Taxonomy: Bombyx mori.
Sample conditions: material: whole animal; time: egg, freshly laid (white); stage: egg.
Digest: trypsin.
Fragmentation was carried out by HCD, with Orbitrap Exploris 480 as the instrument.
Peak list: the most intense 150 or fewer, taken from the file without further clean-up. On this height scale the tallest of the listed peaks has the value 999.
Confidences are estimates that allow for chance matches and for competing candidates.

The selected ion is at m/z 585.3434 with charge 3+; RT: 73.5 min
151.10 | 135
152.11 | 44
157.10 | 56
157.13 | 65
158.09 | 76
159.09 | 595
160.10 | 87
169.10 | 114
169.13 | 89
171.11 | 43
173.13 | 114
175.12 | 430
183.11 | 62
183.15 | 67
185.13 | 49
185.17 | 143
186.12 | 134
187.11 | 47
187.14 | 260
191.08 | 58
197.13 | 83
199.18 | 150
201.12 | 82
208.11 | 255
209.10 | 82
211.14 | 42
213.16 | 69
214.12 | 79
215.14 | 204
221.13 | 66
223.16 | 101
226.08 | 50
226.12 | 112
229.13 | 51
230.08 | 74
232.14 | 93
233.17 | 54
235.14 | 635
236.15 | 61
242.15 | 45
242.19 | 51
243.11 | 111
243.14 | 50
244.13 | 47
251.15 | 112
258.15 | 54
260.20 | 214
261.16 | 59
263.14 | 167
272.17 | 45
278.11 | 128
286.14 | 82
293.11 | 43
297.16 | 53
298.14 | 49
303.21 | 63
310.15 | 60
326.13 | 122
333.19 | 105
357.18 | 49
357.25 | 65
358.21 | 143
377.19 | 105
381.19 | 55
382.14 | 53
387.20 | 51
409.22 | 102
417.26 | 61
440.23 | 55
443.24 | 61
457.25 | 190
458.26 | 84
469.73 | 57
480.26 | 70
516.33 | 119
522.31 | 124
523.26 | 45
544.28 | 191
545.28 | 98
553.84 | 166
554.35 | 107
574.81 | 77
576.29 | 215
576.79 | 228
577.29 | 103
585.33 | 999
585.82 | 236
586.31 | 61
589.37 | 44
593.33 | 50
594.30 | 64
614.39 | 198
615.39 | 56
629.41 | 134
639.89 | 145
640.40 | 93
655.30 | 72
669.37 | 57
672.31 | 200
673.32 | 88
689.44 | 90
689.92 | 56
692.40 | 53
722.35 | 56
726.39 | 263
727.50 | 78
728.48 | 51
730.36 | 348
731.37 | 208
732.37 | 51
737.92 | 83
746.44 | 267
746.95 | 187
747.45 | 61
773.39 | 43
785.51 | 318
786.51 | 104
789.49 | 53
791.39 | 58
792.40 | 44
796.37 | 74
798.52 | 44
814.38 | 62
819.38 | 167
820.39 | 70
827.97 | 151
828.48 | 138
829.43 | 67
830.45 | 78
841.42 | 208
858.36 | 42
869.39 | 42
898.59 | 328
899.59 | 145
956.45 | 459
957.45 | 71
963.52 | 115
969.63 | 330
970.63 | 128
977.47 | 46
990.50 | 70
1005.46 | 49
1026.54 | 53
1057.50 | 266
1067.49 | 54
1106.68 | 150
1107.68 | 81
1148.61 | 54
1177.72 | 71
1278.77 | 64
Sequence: VYNVTAHALGVIVNKR (confidence 99%)
Theoretical neutral mass: 1752.9999 Da
Precursor error: +4.8 ppm
Bond coverage: 15 of 15
Protein: Large ribosomal subunit protein eL21 (RpL21, Q5UAR8)
Residues: 64-79
Order not fixed by the main ion series: none
Ion assignments: y1-NH3 = 158.09 | y1 = 175.12 | a2 = 235.14 | a2+i = 236.15 | int ALG = 242.15 | b2 = 263.14 | y2 = 303.21 | int TAH = 310.15 | b3 = 377.19 | int TAHA = 381.19 | int VTAH = 409.22 | y3 = 417.26 | y4 = 516.33 | y10^2 = 553.84 | y11^2 = 589.37 | y5 = 629.41 | y12^2 = 639.89 | b14^2 = 726.39 | y6 = 728.48 | y14-NH3^2 = 737.92 | y14^2 = 746.44 | y14^2+i = 746.95 | y14^2+2i = 747.45 | y7 = 785.51 | y7+i = 786.51 | y15^2 = 827.97 | y15^2+i = 828.48 | y8 = 898.59 | y8+i = 899.59 | y9 = 969.63 | y9+i = 970.63 | b10 = 1026.54 | y10 = 1106.68 | y10+i = 1107.68 | y11 = 1177.72 | y12 = 1278.77
Probable second peptide in the scan: DGLALTLSNDVHGNDGR (3+, m/z 585.29): y2 = 232.14 | b3 = 286.14 | b4 = 357.18 | y6 = 655.30 | y8 = 869.39